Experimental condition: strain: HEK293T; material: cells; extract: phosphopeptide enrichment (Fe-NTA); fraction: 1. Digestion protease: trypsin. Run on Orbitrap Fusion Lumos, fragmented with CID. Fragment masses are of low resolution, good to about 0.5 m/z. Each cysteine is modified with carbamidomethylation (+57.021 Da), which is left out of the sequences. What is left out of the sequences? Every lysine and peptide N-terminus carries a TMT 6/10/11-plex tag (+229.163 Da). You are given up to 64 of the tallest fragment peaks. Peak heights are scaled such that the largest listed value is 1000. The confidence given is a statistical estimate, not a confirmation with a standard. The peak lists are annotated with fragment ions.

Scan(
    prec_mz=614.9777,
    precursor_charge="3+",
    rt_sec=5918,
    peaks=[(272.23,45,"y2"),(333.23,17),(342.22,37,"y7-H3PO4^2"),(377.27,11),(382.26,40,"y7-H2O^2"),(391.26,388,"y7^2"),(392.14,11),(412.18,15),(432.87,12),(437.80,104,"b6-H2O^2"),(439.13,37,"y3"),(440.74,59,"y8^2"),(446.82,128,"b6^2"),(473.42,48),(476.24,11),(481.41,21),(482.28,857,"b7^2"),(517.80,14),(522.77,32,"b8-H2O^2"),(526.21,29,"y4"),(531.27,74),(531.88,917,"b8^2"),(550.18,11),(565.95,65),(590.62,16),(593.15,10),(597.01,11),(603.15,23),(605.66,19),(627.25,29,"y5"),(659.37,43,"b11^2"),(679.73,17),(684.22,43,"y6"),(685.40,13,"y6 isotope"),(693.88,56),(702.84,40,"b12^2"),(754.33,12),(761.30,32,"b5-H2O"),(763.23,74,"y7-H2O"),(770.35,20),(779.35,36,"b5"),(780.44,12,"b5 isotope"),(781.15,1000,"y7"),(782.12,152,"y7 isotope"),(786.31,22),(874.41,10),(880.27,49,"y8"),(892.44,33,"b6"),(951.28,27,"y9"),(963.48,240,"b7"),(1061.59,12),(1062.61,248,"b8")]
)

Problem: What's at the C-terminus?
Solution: Arginine, symbol R.

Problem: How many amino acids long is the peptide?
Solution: Its length is 15 residues.

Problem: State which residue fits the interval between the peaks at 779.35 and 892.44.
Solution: Spacing 113.09 -> leucine or isoleucine (L/I), residue mass 113.08.

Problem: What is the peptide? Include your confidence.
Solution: IDFSSIAVPGTSS(ph)PR
Est. probability: 95%